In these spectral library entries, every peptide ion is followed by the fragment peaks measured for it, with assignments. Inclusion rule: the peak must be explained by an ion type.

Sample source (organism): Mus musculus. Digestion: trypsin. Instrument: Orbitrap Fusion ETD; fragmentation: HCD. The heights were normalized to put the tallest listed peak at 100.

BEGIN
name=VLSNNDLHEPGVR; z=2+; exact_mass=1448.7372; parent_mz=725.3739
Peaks
- 175.118 | 31 y1
- 185.165 | 31 a2
- 201.123 | 8 LS internal
- 202.082 | 8 SN internal
- 213.159 | 13 b2
- 284.124 | 17 EPG internal
- 397.208 | 8 b4-NH3
- 428.263 | 100 y4
- 557.305 | 33 y5
- 575.785 | 8 y10²⁺
- 610.297 | 7 y11-H2O²⁺
- 610.786 | 13 y11-NH3²⁺
- 611.291 | 15 y11-NH3²⁺ isotope
- 619.301 | 40 y11²⁺
- 626.278 | 10 b6-NH3
- 643.309 | 8 b6
- 667.331 | 8 y12-NH3²⁺
- 675.845 | 20 y12²⁺
- 694.364 | 51 y6
- 716.374 | 6 p-H2O²⁺
- 716.866 | 27 p-NH3²⁺
- 807.451 | 31 y7
- 865.450 | 7 a8
- 893.452 | 11 b8
- 922.476 | 22 y8
- 1022.487 | 18 b9
- 1036.519 | 20 y9
- 1150.555 | 16 y10
- 1220.577 | 10 y11-NH3
- 1237.597 | 62 y11
END
Confidence: 0.99

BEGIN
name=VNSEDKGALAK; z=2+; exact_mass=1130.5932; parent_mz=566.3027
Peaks
- 129.102 | 100 y1-H2O
- 130.086 | 37 y1-NH3
- 147.113 | 67 y1
- 197.092 | 13 b2-NH3
- 200.140 | 10 y2-H2O
- 214.119 | 38 b2
- 218.151 | 37 y2
- 242.151 | 12 GAL internal
- 459.298 | 38 y5
- 459.753 | 41 y9²⁺
- 507.772 | 12 y10-H2O²⁺
- 508.266 | 19 y10-NH3²⁺
- 516.775 | 53 y10²⁺
- 557.796 | 28 p-NH3²⁺
- 587.393 | 33 y6
- 702.426 | 32 y7
- 801.377 | 13 b8
- 831.466 | 32 y8
- 900.490 | 16 y9-H2O
- 914.466 | 11 b9
- 918.504 | 87 y9
- 1015.534 | 15 y10-NH3
- 1032.551 | 28 y10
END
Confidence: 0.99

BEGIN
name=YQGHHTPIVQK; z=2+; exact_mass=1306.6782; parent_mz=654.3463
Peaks
- 129.102 | 91 y1-H2O
- 130.086 | 31 y1-NH3
- 136.075 | 70 immonium Y
- 147.113 | 62 y1
- 195.087 | 13 GH internal
- 200.141 | 12 VQ-CO internal
- 228.134 | 17 VQ internal
- 239.115 | 14 HT internal
- 257.161 | 47 y2-H2O
- 258.145 | 87 y2-NH3
- 275.172 | 68 y2
- 292.130 | 36 b2
- 374.240 | 42 y3
- 458.216 | 21 a4
- 458.728 | 13 b8-H2O²⁺
- 467.734 | 18 b8²⁺
- 480.282 | 17 y8²⁺
- 486.205 | 20 b4
- 508.786 | 24 y9²⁺
- 517.269 | 26 b9²⁺
- 564.302 | 14 y10-NH3²⁺
- 581.296 | 14 b10²⁺
- 584.379 | 66 y5
- 595.276 | 18 a5
- 623.271 | 45 b5
- 645.344 | 48 p-H2O²⁺
- 645.844 | 64 p-H2O²⁺ isotope
- 685.425 | 37 y6
- 706.312 | 28 b6-H2O
- 724.318 | 100 b6
- 822.486 | 46 y7
- 906.466 | 17 a8
- 934.457 | 56 b8
- 1005.534 | 17 a9
- 1033.525 | 87 b9
- 1161.582 | 22 b10
END
Confidence: 0.99